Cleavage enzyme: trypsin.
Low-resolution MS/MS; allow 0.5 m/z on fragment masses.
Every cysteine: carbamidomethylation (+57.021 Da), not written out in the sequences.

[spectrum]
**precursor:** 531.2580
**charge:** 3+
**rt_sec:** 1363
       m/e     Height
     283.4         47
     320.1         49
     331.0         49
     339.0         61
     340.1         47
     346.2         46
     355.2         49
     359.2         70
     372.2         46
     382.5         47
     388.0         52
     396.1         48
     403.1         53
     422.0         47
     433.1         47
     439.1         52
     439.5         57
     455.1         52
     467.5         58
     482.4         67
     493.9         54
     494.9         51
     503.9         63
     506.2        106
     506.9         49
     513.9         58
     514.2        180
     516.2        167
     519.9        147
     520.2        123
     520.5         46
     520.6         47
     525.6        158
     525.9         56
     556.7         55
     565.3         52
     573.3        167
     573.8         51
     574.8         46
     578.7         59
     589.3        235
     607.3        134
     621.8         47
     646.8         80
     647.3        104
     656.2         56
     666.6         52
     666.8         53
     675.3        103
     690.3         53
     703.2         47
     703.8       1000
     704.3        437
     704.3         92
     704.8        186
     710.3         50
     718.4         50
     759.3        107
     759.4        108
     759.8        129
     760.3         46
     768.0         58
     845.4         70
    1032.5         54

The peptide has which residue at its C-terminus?
Arginine (R).

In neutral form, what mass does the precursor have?
Multiplying (m/z − 1.00728) by 3 gives a neutral mass of 1590.752 Da.

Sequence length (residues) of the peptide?
14 residues.

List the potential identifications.
GQGGFNWQKGELDR [very strong]

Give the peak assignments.
514.2 (y4-H2O+) | 516.2 (y8++) | 525.6 (parent-H2O+++) | 573.3 (y9++) | 589.3 (y5+) | 647.3 (y10++) | 675.3 (y11++) | 703.8 (y12++) | 759.3 (y13-NH3++ or y13-H2O++) | 768.0 (y13++) | 845.4 (y7+)

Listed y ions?
y5, y7, y8, y9, y10, y11, y12 and y13.

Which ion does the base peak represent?
That's y12++ at m/z 703.8, in other words the last 12 residues (GGFNWQKGELDR), charge 2+.